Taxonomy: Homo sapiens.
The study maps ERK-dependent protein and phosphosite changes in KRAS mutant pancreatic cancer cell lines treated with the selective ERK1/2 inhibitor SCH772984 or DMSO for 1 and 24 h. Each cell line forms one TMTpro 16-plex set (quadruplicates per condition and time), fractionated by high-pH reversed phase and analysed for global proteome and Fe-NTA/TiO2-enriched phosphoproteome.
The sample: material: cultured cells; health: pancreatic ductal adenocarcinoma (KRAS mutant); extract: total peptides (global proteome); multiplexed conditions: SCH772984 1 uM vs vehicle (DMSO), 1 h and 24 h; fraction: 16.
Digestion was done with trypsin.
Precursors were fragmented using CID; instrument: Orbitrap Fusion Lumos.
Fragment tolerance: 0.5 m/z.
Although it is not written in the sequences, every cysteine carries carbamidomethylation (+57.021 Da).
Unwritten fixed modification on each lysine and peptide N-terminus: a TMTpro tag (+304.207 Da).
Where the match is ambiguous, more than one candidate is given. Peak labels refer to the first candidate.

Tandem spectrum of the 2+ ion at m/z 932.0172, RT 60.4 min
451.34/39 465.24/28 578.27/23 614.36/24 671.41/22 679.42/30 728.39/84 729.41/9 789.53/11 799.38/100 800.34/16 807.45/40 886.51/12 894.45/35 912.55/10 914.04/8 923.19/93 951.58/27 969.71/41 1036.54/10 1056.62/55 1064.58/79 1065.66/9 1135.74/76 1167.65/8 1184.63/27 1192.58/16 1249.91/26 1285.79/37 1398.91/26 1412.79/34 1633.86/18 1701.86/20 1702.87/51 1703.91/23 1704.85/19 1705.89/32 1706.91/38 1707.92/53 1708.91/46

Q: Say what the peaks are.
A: {"y1 +K": 451.34, "y2 +Y": 614.36, "y3 +G": 671.41, "y4 +G": 728.39, "y5 +A": 799.38, "y6 +I": 912.55, "y7 +G": 969.71, "y8 +S": 1056.62, "y9 +Q": 1184.63, "y10 +T": 1285.79, "y11 +L": 1398.91, "b1 +C": 465.24, "b2 +L": 578.27, "b3 +T": 679.42, "b4 +Q": 807.45, "b5 +S": 894.45, "b6 +G": 951.58, "b7 +I": 1064.58, "b8 +A": 1135.74, "b9 +G": 1192.58, "b11 +GY": 1412.79, "y9-NH3": 1167.65, "b4-H2O": 789.53, "p-H2O^2+": 923.19, "y4 M+1": 729.41, "y5 M+1": 800.34, "b7 M+1": 1065.66}

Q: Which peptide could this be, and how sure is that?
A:
1. CLTQSGIAGGYK: 0.99

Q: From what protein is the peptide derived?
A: Sorcin (SRI, P30626), residues 57 to 68.

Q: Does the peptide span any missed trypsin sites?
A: No missed sites.

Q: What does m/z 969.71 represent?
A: The peak at m/z 969.71 is assigned to y7, which represents the last 7 residues (GIAGGYK), charge 1+.